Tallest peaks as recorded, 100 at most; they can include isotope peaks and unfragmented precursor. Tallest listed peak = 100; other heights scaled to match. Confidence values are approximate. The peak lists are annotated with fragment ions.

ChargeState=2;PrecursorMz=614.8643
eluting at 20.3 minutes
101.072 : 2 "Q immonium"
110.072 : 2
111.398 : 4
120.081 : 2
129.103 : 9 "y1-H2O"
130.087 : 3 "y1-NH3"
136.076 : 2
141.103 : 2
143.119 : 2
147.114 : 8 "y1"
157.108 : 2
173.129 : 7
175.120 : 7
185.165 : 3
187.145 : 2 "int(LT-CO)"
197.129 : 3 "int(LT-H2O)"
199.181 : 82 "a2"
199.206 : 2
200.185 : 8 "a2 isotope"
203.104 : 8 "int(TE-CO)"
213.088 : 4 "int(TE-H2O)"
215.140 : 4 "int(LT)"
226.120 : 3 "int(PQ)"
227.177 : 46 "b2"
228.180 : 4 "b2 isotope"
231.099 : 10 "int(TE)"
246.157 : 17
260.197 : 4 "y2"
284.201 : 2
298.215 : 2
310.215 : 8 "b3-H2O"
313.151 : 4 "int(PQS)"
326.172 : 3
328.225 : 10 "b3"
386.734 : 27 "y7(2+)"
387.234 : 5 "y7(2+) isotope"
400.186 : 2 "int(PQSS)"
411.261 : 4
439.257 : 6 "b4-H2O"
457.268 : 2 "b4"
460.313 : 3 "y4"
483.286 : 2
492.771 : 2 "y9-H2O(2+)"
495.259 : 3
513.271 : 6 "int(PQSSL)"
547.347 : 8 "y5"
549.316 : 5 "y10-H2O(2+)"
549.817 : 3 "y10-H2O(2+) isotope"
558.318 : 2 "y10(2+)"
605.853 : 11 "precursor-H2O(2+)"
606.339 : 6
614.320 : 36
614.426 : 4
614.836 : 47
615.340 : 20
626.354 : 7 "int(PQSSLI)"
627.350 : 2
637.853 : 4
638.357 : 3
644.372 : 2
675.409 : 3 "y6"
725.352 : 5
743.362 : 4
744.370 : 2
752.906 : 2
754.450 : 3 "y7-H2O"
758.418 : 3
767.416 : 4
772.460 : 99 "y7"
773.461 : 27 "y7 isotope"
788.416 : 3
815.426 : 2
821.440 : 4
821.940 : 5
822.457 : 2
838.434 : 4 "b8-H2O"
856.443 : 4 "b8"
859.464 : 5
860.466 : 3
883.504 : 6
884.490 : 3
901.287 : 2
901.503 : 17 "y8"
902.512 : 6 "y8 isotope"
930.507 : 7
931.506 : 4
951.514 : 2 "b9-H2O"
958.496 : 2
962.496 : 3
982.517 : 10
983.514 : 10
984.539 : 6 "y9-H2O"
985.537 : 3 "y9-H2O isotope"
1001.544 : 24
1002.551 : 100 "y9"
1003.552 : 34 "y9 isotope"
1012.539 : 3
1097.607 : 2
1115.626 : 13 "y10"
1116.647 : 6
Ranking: {"ILTEPQSSLIK": 0.99}
Mods: none
Elemental formula: C55H97N13O18
Calculated mass: 1227.7075 Da
Bonds covered: 10 of 10
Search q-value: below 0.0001
Protein: ATP-dependent protease ATPase subunit HslU (hslU, A0A8S0XZS8)
Protein's organism: Acididesulfobacillus acetoxydans
Measured neutral mass: 1227.714 Da

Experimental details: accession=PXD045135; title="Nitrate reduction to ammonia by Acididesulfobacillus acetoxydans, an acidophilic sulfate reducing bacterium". Sampled organism(s): Acididesulfobacillus acetoxydans. Protein digestion was performed with trypsin. Acquired on Orbitrap Exploris 480 with HCD.